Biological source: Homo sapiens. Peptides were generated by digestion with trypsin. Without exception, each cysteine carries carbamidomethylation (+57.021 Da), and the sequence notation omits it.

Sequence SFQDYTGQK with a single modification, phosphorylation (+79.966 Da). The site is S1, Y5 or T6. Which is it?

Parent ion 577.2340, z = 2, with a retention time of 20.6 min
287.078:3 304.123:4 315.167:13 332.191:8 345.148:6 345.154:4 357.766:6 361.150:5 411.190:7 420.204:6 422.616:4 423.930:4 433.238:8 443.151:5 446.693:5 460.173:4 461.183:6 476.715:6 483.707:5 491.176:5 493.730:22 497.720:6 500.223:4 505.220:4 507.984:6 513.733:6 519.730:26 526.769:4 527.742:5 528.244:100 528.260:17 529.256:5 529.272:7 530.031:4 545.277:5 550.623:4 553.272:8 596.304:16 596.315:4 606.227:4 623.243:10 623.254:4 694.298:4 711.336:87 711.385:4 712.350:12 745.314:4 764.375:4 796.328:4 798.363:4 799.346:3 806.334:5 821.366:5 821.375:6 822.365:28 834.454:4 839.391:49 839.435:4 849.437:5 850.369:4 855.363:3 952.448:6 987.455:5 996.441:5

The site is S1, that is, S[Phospho]FQDYTGQK. What is seen for y_8++ at 493.730, y_6 at 711.336 and y_7 at 839.391 fits S1 and does not fit Y5. Localization to S1 is in line with y_8++ at 493.730, y_6 at 711.336 and y_7 at 839.391; localization to T6 is not.

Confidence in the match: very high
Fragment matches: 287.078 a_2 | 315.167 y_3-NH3 | 332.191 y_3 | 345.154 b_3-H3PO4 | 411.190 y_7-H2O++ | 420.204 y_7++ | 433.238 y_4 | 493.730 y_8++ | 528.244 p-H3PO4++ | 596.304 y_5 | 623.243 b_5-H3PO4 | 694.298 y_6-NH3 | 711.336 y_6 | 821.375 y_7-H2O | 822.365 y_7-NH3 | 839.391 y_7